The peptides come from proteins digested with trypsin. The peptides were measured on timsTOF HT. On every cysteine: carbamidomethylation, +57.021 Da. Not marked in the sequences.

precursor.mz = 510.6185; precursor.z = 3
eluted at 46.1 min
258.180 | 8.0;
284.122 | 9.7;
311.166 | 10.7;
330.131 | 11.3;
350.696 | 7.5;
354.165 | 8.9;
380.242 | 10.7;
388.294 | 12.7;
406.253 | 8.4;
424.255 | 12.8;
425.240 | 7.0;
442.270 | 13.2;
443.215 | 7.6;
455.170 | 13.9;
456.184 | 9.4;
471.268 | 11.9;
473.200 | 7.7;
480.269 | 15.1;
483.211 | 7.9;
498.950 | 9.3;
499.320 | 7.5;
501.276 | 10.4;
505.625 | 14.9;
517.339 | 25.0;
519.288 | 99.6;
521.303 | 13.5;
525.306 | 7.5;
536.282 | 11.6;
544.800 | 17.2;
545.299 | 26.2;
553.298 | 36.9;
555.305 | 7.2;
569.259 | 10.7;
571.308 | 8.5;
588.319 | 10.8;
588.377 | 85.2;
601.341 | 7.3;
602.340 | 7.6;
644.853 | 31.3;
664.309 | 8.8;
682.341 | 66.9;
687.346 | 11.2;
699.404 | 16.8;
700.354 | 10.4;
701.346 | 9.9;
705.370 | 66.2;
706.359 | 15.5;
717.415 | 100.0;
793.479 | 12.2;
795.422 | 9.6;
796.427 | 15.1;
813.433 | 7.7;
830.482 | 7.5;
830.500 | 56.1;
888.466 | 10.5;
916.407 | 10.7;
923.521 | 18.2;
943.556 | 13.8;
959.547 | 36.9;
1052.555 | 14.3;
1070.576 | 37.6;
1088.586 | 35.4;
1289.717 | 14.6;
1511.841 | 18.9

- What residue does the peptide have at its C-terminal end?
  Lysine, symbol K.

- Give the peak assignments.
  y3 at 388.294 | y4 at 517.339 | y5 at 588.377 | y6 at 717.415 | y7 at 830.500 | y8 at 959.547 | y8²⁺ at 480.269 | y9 at 1088.586 | y9²⁺ at 544.800 | y10²⁺ at 601.341 | y11²⁺ at 644.853 | b4 at 442.270 | b5 at 571.308 | b6 at 700.354 | b7 at 813.433 | y2-NH3 at 258.180 | y4-H2O at 499.320 | y6-H2O at 699.404 | y6-NH3²⁺ at 350.696 | y8-H2O²⁺ at 471.268 | y9-H2O at 1070.576 | y9-NH3²⁺ at 536.282 | b3-H2O at 311.166 | b4-H2O at 424.255 | b4-NH3 at 425.240 | b5-H2O at 553.298 | b6-H2O at 682.341 | b7-H2O at 795.422 | EAE internal at 330.131 | ELEA internal at 443.215

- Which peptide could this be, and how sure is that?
  QLSIEELEAEIKK, very strong

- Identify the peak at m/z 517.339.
  Peak at m/z 517.339, assigned y4: the last 4 residues (EIKK), charge 1+.